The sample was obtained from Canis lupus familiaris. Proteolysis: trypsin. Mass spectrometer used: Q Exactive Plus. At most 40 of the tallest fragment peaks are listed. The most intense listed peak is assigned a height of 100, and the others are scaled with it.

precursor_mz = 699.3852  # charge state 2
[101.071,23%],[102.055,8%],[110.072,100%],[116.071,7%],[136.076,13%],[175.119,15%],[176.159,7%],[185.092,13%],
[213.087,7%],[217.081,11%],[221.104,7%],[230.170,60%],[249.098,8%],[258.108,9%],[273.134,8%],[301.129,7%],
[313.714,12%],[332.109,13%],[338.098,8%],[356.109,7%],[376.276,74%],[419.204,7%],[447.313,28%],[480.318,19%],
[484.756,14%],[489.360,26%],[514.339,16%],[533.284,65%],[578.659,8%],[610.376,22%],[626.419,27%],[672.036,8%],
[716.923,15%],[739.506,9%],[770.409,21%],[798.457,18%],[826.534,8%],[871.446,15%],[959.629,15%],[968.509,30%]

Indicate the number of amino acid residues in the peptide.
Residue count: 11.

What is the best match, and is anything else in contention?
AGEQDASIHLK(+229.16) (prob. 0.99)

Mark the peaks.
y1+ = 376.276 | y2+ = 489.360 | y3+ = 626.419 | y4+ = 739.506 | y5+ = 826.534 | b3+ = 258.108 | a2+ = 101.071 | imm E = 102.055 | imm H = 110.072 | cleaved tag = 230.170

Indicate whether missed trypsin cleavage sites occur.
No missed cleavages.

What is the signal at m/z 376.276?
m/z 376.276 is labelled y1+, which refers to the last residue (K), charge 1+.

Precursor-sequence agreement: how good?
Since the calculated m/z is 699.3829, the error works out to +3.2 ppm.

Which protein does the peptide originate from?
Neural cell adhesion molecule 1 (NCAM1, A0A8P0NFI9), residues 305 to 315 (shared; other genes: 3).